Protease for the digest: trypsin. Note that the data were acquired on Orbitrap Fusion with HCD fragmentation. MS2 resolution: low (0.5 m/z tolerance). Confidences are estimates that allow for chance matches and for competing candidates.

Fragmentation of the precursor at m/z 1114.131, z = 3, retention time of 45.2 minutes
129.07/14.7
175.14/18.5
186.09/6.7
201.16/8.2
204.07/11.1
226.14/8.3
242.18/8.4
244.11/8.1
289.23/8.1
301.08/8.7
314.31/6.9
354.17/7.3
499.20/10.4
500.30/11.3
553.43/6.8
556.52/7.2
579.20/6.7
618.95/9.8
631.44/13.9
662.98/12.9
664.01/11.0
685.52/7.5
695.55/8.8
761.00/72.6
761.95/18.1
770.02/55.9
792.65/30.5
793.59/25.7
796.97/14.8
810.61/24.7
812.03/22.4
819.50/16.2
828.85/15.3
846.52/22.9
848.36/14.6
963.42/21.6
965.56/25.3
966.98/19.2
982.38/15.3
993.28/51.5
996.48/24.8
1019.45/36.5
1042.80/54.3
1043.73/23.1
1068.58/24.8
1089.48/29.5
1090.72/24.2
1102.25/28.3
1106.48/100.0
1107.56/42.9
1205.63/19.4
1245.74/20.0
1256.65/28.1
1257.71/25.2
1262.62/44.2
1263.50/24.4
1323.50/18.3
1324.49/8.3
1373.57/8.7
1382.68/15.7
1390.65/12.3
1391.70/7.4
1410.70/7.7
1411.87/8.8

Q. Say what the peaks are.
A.
175.14	y1+ +R
289.23	y2+ +N
631.44	y5+ +NNN
848.36	y7+ +CN
1019.45	y9+ +GN
1106.48	y10+ +S
1205.63	y11+ +V
1262.62	y12+ +G
1390.65	y13+ +Q
301.08	b2+ +HY
500.30	b4+ +AQ
1323.50	b11+
770.02	b13++ +NT
819.50	b14++ +V
1068.58	b19++
499.20	y4-H2O+
1089.48	y10-NH3+
1373.57	y13-NH3+
354.17	b3-H2O+
966.98	b17-H2O++
1107.56	y10+ M+1
1263.50	y12+ M+1
1324.49	b11+ M+1
1391.70	y13+ M+1

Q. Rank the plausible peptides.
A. HYAQYDADDDENTVAELQGVSGNCNNNNNR (prob. 0.99)

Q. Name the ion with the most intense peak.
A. The ion observed at m/z 1106.48 is y10+. It represents the last 10 residues (SGNCNNNNNR), charge 1+.

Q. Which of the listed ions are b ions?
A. b2, b4, b11, b13, b14 and b19.